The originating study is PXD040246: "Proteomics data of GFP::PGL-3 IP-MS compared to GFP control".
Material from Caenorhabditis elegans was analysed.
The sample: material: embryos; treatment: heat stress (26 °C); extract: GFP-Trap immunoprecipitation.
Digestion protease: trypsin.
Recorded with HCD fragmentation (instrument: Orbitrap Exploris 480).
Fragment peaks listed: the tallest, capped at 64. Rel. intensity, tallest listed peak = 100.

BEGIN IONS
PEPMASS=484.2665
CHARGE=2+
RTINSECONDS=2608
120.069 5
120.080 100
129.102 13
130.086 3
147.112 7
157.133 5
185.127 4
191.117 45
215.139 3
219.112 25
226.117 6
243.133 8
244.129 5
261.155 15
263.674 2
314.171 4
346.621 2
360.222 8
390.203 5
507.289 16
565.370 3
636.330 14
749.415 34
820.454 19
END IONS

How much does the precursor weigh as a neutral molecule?
The m/z less the proton mass (1.00728), all multiplied by 2, is 966.518 Da.

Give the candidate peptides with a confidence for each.
FALEFVNK (confidence 0.99)

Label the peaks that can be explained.
120.080 = imm F; 129.102 = y1-H2O; 130.086 = y1-NH3; 147.112 = y1; 157.133 = AL-CO internal; 185.127 = AL internal; 191.117 = a2; 215.139 = LE-CO internal; 219.112 = b2; 243.133 = LE internal; 244.129 = y2-NH3; 261.155 = y2; 314.171 = ALE internal; 360.222 = y3; 390.203 = LEF internal; 507.289 = y4; 636.330 = y5; 749.415 = y6; 820.454 = y7

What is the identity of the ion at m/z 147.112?
The signal at m/z 147.112 is annotated y1: the last residue (K), charge 1+.

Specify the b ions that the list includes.
b2.

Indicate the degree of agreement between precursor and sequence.
The computed m/z is 484.2660; the error is therefore +1.0 ppm.

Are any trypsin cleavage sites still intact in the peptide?
There are none.